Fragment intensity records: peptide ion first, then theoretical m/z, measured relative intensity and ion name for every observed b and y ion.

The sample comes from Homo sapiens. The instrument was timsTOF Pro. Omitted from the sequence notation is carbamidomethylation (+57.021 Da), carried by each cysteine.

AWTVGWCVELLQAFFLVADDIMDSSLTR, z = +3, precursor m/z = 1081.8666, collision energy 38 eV
• peak 276.167 857 "y2"
• peak 563.315 1000 "y5"
• peak 678.342 302 "y6"
• peak 809.382 143 "y7"
• peak 922.466 587 "y8"
• peak 1152.520 889 "y10"
• peak 1202.566 159 "b10"
• peak 1223.557 635 "y11"
• peak 1315.650 730 "b11"
• peak 1322.626 635 "y12"
• peak 1365.169 286 "y23^2+"
• peak 1661.814 159 "b14"

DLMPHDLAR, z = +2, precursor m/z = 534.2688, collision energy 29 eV
• peak 229.118 114 "b2"
• peak 359.240 174 "y3"
• peak 360.159 119 "b3"
• peak 474.267 293 "y4"
• peak 594.270 58 "b5"
• peak 611.326 270 "y5"
• peak 708.379 1000 "y6"
• peak 709.297 83 "b6"
• peak 839.419 78 "y7"

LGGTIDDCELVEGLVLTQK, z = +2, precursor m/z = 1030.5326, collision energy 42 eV
• peak 275.171 677 "y2"
• peak 329.182 723 "b4"
• peak 376.219 969 "y3"
• peak 442.266 677 "b5"
• peak 489.303 646 "y4"
• peak 557.293 877 "b6"
• peak 588.372 138 "y5"
• peak 672.320 908 "b7"
• peak 758.477 154 "y7"
• peak 887.520 785 "y8"
• peak 961.393 738 "b9"
• peak 986.588 584 "y9"
• peak 1074.477 1000 "b10"
• peak 1099.672 523 "y10"
• peak 1173.546 539 "b11"
• peak 1228.715 923 "y11"
• peak 1302.588 523 "b12"
• peak 1388.745 431 "y12"
• peak 1472.694 169 "b14"
• peak 1503.772 354 "y13"
• peak 1618.799 138 "y14"
• peak 1684.846 154 "b16"

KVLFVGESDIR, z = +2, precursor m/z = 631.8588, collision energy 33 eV
• peak 288.203 853 "y2"
• peak 341.255 221 "b3"
• peak 488.323 316 "b4"
• peak 490.262 400 "y4"
• peak 587.392 253 "b5"
• peak 619.305 505 "y5"
• peak 644.413 326 "b6"
• peak 676.326 705 "y6"
• peak 773.456 232 "b7"
• peak 775.394 1000 "y7"
• peak 922.463 589 "y8"
• peak 975.515 516 "b9"
• peak 1035.547 832 "y9"
• peak 1134.615 274 "y10"

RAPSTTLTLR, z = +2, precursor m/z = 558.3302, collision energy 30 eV
• peak 412.230 190 "b4"
• peak 614.326 1000 "b6"
• peak 704.430 587 "y6"
• peak 727.410 810 "b7"
• peak 791.462 365 "y7"
• peak 828.457 460 "b8"
• peak 888.515 746 "y8"
• peak 941.541 793 "b9"
• peak 959.552 444 "y9"

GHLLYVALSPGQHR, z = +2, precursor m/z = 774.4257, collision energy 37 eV
• peak 195.088 828 "b2"
• peak 308.172 523 "b3"
• peak 312.178 285 "y2"
• peak 421.256 377 "b4"
• peak 440.236 503 "y3"
• peak 584.319 702 "b5"
• peak 594.311 537 "y5"
• peak 681.343 1000 "y6"
• peak 683.388 503 "b6"
• peak 754.425 569 "b7"
• peak 794.427 258 "y7"
• peak 865.464 331 "y8"
• peak 867.509 589 "b8"
• peak 954.541 258 "b9"
• peak 964.532 636 "y9"
• peak 1127.596 212 "y10"
• peak 1240.680 324 "y11"
• peak 1353.764 238 "y12"

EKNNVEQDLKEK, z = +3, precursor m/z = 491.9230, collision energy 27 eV
• peak 258.145 867 "b2"
• peak 276.155 521 "y2"
• peak 357.674 490 "b6^2+"
• peak 380.714 1000 "y6^2+"
• peak 404.250 827 "y3"
• peak 421.704 408 "b7^2+"
• peak 585.299 418 "b5"
• peak 599.807 816 "b10^2+"
• peak 608.812 561 "y10^2+"
• peak 632.361 806 "y5"
• peak 664.328 459 "b11^2+"
• peak 714.342 571 "b6"
• peak 760.420 725 "y6"
• peak 842.400 704 "b7"

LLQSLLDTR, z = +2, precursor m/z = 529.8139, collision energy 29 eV
• peak 227.175 889 "b2"
• peak 276.167 1000 "y2"
• peak 391.194 789 "y3"
• peak 504.278 611 "y4"
• peak 617.362 400 "y5"
• peak 704.394 633 "y6"
• peak 832.452 578 "y7"

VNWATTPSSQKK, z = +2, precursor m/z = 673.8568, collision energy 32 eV
• peak 400.198 1000 "b3"
• peak 471.235 385 "b4"
• peak 572.283 857 "b5"
• peak 577.330 253 "y5"
• peak 673.330 692 "b6"
• peak 674.383 593 "y6"
• peak 775.431 681 "y7"
• peak 876.479 769 "y8"
• peak 947.516 517 "y9"
• peak 1133.595 198 "y10"
• peak 1200.601 99 "b11"

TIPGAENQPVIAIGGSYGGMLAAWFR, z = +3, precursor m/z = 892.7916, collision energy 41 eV
• peak 322.187 345 "y2"
• peak 440.250 425 "b5"
• peak 476.247 381 "y8^2+"
• peak 508.267 442 "y3"
• peak 579.304 1000 "y4"
• peak 586.289 407 "y10^2+"
• peak 650.341 407 "y5"
• peak 686.827 221 "y13^2+"
• peak 743.369 168 "y14^2+"
• peak 763.425 230 "y6"
• peak 811.394 593 "b8"
• peak 894.465 549 "y7"
• peak 908.447 186 "b9"
• peak 951.487 478 "y8"
• peak 1007.516 558 "b10"
• peak 1008.508 646 "y9"
• peak 1120.600 434 "b11"
• peak 1171.572 195 "y10"
• peak 1191.637 327 "b12"
• peak 1258.604 186 "y11"
• peak 1304.721 80 "b13"
• peak 1315.625 407 "y12"
• peak 1372.647 460 "y13"
• peak 1505.796 327 "b16"
• peak 1556.768 186 "y15"

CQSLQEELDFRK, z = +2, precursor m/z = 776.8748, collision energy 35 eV
• peak 376.129 1000 "b3"
• peak 450.282 280 "y3"
• peak 489.213 190 "b4"
• peak 565.309 410 "y4"
• peak 678.393 240 "y5"
• peak 746.314 180 "b6"
• peak 807.436 520 "y6"
• peak 936.479 260 "y7"
• peak 1064.537 680 "y8"
• peak 1177.621 100 "y9"
• peak 1250.536 180 "b10"
• peak 1264.653 530 "y10"

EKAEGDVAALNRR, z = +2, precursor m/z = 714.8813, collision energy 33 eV
• peak 630.273 277 "b6"
• peak 700.421 468 "y6"
• peak 729.341 1000 "b7"
• peak 799.490 958 "y7"
• peak 971.538 830 "y9"
• peak 1171.618 192 "y11"
• peak 1254.644 468 "b12"